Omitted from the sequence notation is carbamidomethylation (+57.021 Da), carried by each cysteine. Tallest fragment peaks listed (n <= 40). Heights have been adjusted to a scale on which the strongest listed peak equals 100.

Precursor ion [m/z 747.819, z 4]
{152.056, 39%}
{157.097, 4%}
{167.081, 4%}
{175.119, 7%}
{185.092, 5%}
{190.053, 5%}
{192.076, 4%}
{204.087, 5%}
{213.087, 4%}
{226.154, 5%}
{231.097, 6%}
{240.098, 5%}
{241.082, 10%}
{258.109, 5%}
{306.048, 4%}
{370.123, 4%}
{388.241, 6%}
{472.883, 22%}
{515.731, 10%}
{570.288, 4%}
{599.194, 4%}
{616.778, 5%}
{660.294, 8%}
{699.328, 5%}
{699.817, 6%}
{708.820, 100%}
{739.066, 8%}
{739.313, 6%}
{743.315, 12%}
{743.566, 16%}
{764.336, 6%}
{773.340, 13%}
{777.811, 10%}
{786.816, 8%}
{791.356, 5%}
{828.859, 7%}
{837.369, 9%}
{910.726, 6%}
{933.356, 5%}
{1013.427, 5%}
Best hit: EEEDNPKGEGTEQEPSTTPEADDDGRR [strong]
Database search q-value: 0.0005
Assignments: 175.119 = y1, 388.241 = y3, 515.731 = y9²⁺, 616.778 = y11²⁺, 660.294 = y12²⁺, 708.820 = y13²⁺, 472.883 = y13³⁺, 773.340 = y14²⁺, 837.369 = y15²⁺, 791.356 = y22³⁺, 910.726 = y25³⁺, 786.816 = b14²⁺, 1013.427 = y9-NH3, 699.817 = y13-H2O²⁺, 764.336 = y14-H2O²⁺, 828.859 = y15-NH3²⁺, 241.082 = b2-H2O, 370.123 = b3-H2O, 599.194 = b5-H2O, 777.811 = b14-H2O²⁺, 231.097 = a2, 743.315 = parent-H2O⁴⁺, 743.566 = parent-NH3⁴⁺, 157.097 = int. PS-CO, 167.081 = int. PS-H2O, 185.092 = int. PS, 226.154 = int. PK, 240.098 = int. EQ-H2O, 258.109 = int. EQ, 570.288 = int. PKGEGT

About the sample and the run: Digest: trypsin. Note that fragmentation was by HCD.